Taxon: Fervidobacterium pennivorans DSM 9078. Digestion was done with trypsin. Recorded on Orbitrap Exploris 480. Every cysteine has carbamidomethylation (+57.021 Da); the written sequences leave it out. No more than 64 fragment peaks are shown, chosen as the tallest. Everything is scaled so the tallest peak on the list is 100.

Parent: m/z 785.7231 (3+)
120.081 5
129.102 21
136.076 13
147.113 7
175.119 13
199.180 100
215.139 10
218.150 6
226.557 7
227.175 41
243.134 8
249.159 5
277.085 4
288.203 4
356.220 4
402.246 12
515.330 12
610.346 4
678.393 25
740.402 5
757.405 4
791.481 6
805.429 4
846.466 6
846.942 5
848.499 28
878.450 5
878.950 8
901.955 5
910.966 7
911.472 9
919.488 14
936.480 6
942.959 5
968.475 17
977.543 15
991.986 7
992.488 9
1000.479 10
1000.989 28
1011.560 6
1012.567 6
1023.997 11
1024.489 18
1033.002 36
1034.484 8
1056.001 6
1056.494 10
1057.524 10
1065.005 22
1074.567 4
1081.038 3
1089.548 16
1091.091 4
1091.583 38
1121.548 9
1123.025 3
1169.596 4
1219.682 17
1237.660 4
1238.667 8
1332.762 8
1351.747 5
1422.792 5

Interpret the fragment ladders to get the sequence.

Precursor m/z 785.7231 at 3+ works out to 2354.147 Da neutral mass.

y series (read from the C-terminus; start 19.018, water plus a proton):
y1 175.119: +156.101 = R
y2 288.203: +113.084 = L/I
y3 402.246: +114.043 = N
y4 515.330: +113.084 = L/I
y5 678.393: +163.063 = Y
y6 791.481: +113.088 = L/I
y7 848.499: +57.018 = G
y8 977.543: +129.044 = E
y9 1091.583: +114.040 = N
y10 1219.682: +128.099 = K
y11 1332.762: +113.080 = L/I
Difference between MH+ and the last y ion: 1022.39 = a gap that this step does not resolve

b ions, from the N-terminus, starting at a proton (1.007):
b2 227.175: +226.168 = a gap consistent with L/I + L/I
b3 356.220: +129.045 = E

b 356.220 plus y 1332.762 differs from the neutral mass plus two protons by 667.18 = a gap that this step does not resolve

These steps get as far as [226.168]E[667.18]LKNEGLYLNLR, leaving the gaps open. Leu and Ile weigh the same, so both are written L.

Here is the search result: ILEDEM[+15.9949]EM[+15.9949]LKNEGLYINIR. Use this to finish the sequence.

- IL: calculated 226.168, observed 226.168
- DEM[+15.9949]EM[+15.9949]: calculated 667.183, observed 667.18
The peptide's calculated mass is 2354.150 Da.

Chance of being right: 0.99
Fragment assignments: y1 (175.119); y2 (288.203); y3 (402.246); y4 (515.330); y5 (678.393); y6 (791.481); y7 (848.499); y8 (977.543); y9 (1091.583); y10 (1219.682); y10^2 (610.346); y11 (1332.762); y12^2 (740.402); y14^2 (878.450); y15^2 (942.959); y16^2 (1000.479); y17^2 (1065.005); y18^2 (1121.548); b2 (227.175); b3 (356.220); b17^2 (1034.484); y9-NH3 (1074.567); y15-CH4SO^2 (910.966); y16-CH4SO^2 (968.475); y17-CH4SO^2 (1033.002); y17-H2O^2 (1056.001); y17-NH3^2 (1056.494); y18-CH4SO^2 (1089.548); a2 (199.180); LE-CO internal (215.139); LE internal (243.134); EM[+15.9949] internal (277.085); imm(Y) (136.076); y14^2+i (878.950); y15-CH4SO^2+i (911.472)